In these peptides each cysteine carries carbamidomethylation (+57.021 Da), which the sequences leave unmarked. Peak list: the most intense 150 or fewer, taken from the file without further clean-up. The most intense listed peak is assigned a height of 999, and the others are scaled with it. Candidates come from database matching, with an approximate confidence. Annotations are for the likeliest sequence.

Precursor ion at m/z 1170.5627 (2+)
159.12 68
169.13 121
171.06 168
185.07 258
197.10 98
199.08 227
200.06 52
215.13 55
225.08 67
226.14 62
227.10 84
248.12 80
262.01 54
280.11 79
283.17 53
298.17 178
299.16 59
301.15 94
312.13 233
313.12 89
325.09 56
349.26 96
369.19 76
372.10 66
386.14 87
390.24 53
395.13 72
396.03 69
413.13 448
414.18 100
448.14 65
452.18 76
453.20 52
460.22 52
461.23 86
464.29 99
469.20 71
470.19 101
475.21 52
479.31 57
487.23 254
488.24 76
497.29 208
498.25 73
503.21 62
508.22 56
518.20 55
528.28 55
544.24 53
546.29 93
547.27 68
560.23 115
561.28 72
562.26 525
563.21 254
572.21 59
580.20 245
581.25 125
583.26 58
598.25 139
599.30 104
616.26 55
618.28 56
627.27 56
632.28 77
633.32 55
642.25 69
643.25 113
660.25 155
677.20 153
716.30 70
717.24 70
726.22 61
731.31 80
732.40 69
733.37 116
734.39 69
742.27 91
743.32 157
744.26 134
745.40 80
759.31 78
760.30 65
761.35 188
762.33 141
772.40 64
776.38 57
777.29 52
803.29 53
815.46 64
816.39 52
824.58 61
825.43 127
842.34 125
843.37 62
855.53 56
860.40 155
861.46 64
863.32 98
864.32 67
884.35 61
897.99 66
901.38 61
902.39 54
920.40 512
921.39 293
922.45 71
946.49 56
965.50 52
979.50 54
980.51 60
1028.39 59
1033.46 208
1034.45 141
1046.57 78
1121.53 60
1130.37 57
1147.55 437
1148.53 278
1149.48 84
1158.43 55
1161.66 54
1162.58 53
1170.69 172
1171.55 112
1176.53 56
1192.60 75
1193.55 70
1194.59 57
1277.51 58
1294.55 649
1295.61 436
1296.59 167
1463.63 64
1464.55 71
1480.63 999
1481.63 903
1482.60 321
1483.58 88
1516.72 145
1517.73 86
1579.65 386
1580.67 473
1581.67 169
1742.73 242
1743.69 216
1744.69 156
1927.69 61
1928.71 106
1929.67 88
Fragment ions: y1 = 185.07 | y3 = 461.23 | y4 = 562.26 | y5 = 677.20 | y6 = 776.38 | y7 = 863.32 | y8 = 920.40 | y9 = 1033.46 | y10 = 1147.55 | y11 = 1294.55 | y12 = 1480.63 | y13 = 1579.65 | y14 = 1742.73 | b2 = 199.08 | b3 = 298.17 | b4 = 413.13 | b5 = 470.19 | b6 = 598.25 | b7 = 761.35 | b8 = 860.40 | b9 = 1046.57 | b10 = 1193.55 | y4-H2O = 544.24 | y5-NH3 = 660.25 | y6-NH3 = 759.31 | y11-NH3 = 1277.51 | y12-NH3 = 1463.63 | b3-H2O = 280.11 | b4-H2O = 395.13 | b5-H2O = 452.18 | b6-H2O = 580.20 | b7-H2O = 743.32 | b8-H2O = 842.34 | b9-H2O = 1028.39 | b10-NH3 = 1176.53 | a2 = 171.06 | a7 = 733.37 | imm. W = 159.12 | b4 iso1 = 414.18 | y4 iso1 = 563.21 | b8 iso1 = 861.46 | y7 iso1 = 864.32 | y8 iso1 = 921.39 | y9 iso1 = 1034.45 | y10 iso1 = 1148.53 | b10 iso1 = 1194.59 | y11 iso1 = 1295.61 | y12-NH3 iso1 = 1464.55 | y12 iso1 = 1481.63 | y13 iso1 = 1580.67 | y14 iso1 = 1743.69
Match: TPVDGQYVWFNIGSVDTFER[+10.0083] (confidence 99%)
PTMs: a heavy SILAC label on R20; Molecular formula: C101[13C]6H152N22[15N]4O33; Monoisotopic mass: 2339.1098 Da; Share of listed intensity explained: 57%; Bonds covered: 17 of 19; Species: Homo sapiens; Order taken from the database: T1-P2, F18-E19

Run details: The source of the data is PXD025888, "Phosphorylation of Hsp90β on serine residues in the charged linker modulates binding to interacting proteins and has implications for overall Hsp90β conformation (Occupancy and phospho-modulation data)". The sample is from Homo sapiens. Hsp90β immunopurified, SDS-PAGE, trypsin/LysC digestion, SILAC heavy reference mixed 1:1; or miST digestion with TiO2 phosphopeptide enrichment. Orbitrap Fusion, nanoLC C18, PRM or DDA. The instrument was Orbitrap Fusion. Fragment tolerance: 0.5 m/z.